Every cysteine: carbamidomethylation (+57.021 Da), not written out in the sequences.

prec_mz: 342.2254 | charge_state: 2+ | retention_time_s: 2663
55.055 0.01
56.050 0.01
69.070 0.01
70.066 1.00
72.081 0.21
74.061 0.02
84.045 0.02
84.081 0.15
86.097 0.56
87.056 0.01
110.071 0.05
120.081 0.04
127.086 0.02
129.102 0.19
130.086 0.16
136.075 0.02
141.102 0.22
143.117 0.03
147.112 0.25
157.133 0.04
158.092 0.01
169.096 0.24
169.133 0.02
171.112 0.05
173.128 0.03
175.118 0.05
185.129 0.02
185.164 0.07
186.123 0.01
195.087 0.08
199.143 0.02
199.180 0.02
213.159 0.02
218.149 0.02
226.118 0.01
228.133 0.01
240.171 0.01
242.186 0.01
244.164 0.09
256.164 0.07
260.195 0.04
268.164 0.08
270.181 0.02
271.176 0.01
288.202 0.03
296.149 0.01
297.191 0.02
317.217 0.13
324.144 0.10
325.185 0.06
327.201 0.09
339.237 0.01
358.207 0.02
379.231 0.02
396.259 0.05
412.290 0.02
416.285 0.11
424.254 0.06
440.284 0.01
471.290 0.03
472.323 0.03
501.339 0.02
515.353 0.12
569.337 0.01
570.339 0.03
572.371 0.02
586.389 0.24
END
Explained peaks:
147.11: y1 +K
260.20: y2 +I
317.22: y3 +G
416.29: y4 +V
515.35: y5 +V
586.39: y6 +A
169.10: b2 +PA
268.16: b3 +V
424.25: b5 +VG
129.10: y1-H2O
130.09: y1-NH3
242.19: y2-H2O
141.10: a2
240.17: a3
396.26: a5
143.12: AV-CO internal
171.11: AV internal
199.14: VV internal
256.16: VVG internal
270.18: AVV internal
327.20: AVVG internal
70.07: immonium P
72.08: immonium V
84.08: immonium K-NH3
86.10: immonium L/I
Sequence: PAVVGIK (firm)
Calculated monoisotopic mass: 682.4378 Da; Bond coverage: 6 of 6; Source protein: Voltage-dependent calcium channel subunit alpha-2/delta-1 (Cacna2d1, O08532); Position in protein: 809-815; Species: Mus musculus; Observed mass: 682.436 Da

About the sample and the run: organism=Mus musculus. The sample: genotype: wild type. Digested with trypsin. Acquisition: HCD on Q Exactive Plus.